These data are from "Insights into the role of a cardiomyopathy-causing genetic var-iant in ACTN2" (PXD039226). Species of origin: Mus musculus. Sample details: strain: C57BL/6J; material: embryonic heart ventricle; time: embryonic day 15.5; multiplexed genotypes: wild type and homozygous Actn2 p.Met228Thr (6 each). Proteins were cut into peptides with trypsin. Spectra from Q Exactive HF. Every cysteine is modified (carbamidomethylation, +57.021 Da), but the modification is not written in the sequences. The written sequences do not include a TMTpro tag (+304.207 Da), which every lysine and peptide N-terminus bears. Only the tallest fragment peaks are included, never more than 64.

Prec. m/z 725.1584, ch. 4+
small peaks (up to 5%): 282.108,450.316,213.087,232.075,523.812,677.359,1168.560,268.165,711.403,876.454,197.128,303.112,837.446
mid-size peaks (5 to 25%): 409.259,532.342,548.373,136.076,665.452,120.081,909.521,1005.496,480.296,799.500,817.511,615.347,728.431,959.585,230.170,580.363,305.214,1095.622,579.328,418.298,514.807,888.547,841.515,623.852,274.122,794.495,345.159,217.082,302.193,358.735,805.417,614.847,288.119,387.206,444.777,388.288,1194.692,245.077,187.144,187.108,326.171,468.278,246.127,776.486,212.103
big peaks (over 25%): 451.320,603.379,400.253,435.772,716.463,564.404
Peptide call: INALTAASEAACLIVSVDETIK
Estimated probability: 0.99
Modifications: only the fixed ones; Elemental formula: C114[13C]14H219N27[15N]4O41S; Calculated monoisotopic mass: 2896.6077 Da; Bonds covered: 14 of 21; Organism: Mus musculus; Order taken from the database: S8-I14, S16-V17
Fragment ions: 187.108 internal-VS; 217.082 internal-SE; 232.075 internal-AC; 245.077 internal-DE; 246.127 internal-CL-CO; 274.122 internal-CL; 288.119 internal-ASE; 303.112 internal-AAC; 305.214 cleaved tag; 345.159 internal-ACL; 387.206 internal-CLI; 418.298 b1; 451.320 y1; 532.342 b2; 564.404 y2; 603.379 b3; 665.452 y3; 716.463 b4; 776.486 y4-H2O; 794.495 y4; 799.500 b5-H2O; 817.511 b5; 888.547 b6; 909.521 y5; 959.585 b7; 1095.622 y7; 1194.692 y8
Another precursor seems to contribute: WGEAGAEYVVESTGVFTTMEK, charge 4, m/z 725.62; its peaks: 580.363 y2; 677.359 b3; 711.403 y3; 805.417 b5; 876.454 b6; 1005.496 b7; 1168.560 b8